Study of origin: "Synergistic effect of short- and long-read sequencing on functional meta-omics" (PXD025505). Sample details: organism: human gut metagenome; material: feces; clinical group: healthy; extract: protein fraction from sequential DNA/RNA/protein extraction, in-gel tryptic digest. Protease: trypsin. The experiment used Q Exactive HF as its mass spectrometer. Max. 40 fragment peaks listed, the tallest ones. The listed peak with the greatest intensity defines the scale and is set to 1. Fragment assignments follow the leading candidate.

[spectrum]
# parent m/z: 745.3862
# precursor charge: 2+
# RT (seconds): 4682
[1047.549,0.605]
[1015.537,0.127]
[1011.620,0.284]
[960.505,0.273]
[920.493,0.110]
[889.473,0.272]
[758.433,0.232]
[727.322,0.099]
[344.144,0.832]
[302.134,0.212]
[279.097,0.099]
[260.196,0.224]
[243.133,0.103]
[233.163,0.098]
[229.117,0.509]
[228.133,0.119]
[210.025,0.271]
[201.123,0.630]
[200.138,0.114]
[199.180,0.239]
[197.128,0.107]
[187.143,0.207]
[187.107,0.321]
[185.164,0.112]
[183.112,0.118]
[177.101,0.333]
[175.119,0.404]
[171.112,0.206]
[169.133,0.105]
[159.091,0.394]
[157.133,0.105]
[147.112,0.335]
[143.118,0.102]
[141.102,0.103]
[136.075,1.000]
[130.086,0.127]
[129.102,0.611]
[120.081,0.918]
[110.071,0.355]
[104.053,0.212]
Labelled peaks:
- imm. M, 104.053
- y(1)-H2O, 129.102
- y(1)-NH3, 130.086
- y(1), 147.112
- a(2), 201.123
- b(2), 229.117
- y(2), 260.196
- internal-DVS, 302.134
- b(3), 344.144
- y(7), 758.433
- y(8), 889.473
- y(9), 960.505
- y(10), 1047.549
Rank 1: LDDVSAMNVGDILK
Confidence in the match: 90%
Modifications: none
Elemental formula: C63H108N16O23S
Calculated mass: 1488.7494 Da
Intensity explained: 44%
Bond coverage: 8 of 13
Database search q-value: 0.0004
Measured neutral mass: 1488.758 Da